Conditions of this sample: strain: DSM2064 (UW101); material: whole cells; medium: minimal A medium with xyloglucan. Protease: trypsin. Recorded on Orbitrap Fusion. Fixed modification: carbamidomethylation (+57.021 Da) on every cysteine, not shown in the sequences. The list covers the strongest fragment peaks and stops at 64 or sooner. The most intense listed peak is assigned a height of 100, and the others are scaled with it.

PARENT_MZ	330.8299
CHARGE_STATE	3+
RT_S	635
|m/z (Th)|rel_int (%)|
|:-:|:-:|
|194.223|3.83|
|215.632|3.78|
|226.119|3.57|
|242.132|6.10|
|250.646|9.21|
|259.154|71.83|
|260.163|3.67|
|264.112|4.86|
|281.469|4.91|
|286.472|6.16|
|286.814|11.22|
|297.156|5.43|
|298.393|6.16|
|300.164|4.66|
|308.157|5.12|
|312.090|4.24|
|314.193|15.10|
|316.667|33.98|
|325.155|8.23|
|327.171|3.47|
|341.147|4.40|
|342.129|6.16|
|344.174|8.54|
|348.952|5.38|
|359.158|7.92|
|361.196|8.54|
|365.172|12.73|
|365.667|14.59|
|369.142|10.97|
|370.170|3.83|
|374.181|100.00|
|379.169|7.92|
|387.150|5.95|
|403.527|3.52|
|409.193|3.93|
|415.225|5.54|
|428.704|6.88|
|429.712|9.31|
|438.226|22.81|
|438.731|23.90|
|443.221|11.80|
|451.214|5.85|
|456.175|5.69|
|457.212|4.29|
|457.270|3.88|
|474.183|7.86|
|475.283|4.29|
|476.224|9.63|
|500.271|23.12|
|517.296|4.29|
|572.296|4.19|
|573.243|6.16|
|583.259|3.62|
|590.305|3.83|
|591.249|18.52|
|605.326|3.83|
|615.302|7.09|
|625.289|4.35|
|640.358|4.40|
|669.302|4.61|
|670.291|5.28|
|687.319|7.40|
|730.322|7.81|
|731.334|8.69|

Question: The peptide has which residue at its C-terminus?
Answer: Arginine, R.

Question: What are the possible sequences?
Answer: DKDDWRR
Match confidence: firm, 99%

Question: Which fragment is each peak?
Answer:
- b2-H2O, 226.119
- y3²⁺, 259.154
- y4-NH3²⁺, 308.157
- y2-NH3, 314.193
- y4²⁺, 316.667
- precursor-NH3³⁺, 325.155
- b3-H2O, 341.147
- b3-NH3, 342.129
- b3, 359.158
- y5-H2O²⁺, 365.172
- y5-NH3²⁺, 365.667
- y5²⁺, 374.181
- y6-NH3²⁺, 429.712
- y6²⁺, 438.226
- y6²⁺ isotope, 438.731
- b4-H2O, 456.175
- b4, 474.183
- y3-NH3, 500.271
- y3, 517.296
- internal DDWR, 573.243
- y4-NH3, 615.302
- y5-NH3, 730.322

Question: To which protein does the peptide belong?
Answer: Glycosyl hydrolase-like 10 domain-containing protein (NU08_0304, A0A444W4Q9, Flavobacterium anhuiense), residues 218 to 224.

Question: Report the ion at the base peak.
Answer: m/z 374.181 = y5²⁺; the last 5 residues (DDWRR), charge 2+.

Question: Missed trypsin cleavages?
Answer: Missed sites: 2, after K2 and R6.